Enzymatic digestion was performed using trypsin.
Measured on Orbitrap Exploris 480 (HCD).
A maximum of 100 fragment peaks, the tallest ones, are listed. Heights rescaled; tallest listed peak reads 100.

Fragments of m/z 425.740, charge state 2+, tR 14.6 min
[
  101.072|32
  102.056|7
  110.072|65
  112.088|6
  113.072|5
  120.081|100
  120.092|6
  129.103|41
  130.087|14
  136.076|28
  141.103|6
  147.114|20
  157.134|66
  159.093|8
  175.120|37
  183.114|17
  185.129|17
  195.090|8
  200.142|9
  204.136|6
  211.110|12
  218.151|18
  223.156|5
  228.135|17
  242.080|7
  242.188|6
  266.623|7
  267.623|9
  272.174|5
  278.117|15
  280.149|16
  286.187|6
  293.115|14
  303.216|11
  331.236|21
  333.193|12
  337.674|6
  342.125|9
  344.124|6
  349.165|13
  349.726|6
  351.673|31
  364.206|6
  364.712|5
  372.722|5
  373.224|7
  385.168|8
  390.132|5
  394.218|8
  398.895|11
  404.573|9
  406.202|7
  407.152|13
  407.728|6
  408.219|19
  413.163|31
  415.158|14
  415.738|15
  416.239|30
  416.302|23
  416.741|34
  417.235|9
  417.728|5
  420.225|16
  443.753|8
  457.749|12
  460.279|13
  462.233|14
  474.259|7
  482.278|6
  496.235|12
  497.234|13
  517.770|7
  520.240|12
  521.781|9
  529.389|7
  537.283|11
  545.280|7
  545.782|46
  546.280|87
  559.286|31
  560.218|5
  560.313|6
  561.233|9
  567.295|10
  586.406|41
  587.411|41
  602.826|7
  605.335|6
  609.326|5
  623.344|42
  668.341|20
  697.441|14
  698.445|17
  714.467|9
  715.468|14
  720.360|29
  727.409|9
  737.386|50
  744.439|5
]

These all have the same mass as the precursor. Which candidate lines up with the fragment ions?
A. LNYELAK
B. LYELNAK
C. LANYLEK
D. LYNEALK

Option: A; peptide: LNYELAK.

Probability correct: 99%
Marked peaks:
737.39: y6+
623.34: y5+
129.10: y1-H2O+
720.36: y6-NH3+
136.08: imm. Y
331.24: y3+
147.11: y1+
218.15: y2+
228.14: b2+
130.09: y1-NH3+
460.28: y4+
520.24: b4+
211.11: b2-NH3+
200.14: a2+
102.06: imm. E
605.34: y5-H2O+
Probable second peptide in the scan: HGM(ox)AFQGLLKR, charge 3, m/z 425.23; its peaks: y1+ 175.12, b2+ 195.09, y2+ 303.22, b3+ 342.13, b4+ 413.16, y3+ 416.30, y4+ 529.39, y5+ 586.41, y6+ 714.47